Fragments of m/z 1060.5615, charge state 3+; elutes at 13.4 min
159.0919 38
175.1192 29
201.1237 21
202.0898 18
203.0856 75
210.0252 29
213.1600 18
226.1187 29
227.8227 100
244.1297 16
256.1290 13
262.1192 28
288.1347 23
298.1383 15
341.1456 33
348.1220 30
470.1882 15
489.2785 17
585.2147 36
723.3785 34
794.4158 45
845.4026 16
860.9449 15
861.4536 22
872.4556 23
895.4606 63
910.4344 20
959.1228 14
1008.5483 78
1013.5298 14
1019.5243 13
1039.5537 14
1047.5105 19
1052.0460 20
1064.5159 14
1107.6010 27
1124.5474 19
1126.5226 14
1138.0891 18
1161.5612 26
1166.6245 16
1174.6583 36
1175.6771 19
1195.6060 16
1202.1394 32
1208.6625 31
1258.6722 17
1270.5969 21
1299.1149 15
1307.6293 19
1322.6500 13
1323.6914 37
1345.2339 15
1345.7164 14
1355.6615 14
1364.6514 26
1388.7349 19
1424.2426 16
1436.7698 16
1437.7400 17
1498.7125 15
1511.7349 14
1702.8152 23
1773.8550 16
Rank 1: IGYASTALAGRIPNSEAALDTVLTAAYGVTGR
Confidence in the match: 99%
Alternatives: none in contention
Mods: none | Intensity explained: 34% | Backbone bonds with an ion: 14 of 31 | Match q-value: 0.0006 | Order taken from the database: I1-A7, G10-I12, P13-A18, T21-V22, A26-Y27, G28-V29, T30-G31
Fragment ions: 175.1192 (y1), 226.1187 (internal-TAA-H2O), 244.1297 (internal-TAA), 489.2785 (y5), 723.3785 (y7), 794.4158 (y8), 872.4556 (b18²⁺), 895.4606 (y9), 1008.5483 (y10), 1166.6245 (y23²⁺), 1174.6583 (b12), 1202.1394 (y24²⁺), 1208.6625 (y12), 1258.6722 (y25²⁺), 1323.6914 (y13), 1424.2426 (b29²⁺), 1436.7698 (y14)

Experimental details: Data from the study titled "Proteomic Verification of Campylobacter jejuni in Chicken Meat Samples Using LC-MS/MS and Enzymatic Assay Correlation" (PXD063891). Sample conditions: material: bacterial colonies isolated from retail chicken meat; medium: selective agar, microaerobic, 37 °C; extract: whole-cell lysate, in-gel trypsin digest. Cleavage enzyme: trypsin. Data were collected on Orbitrap Exploris 240.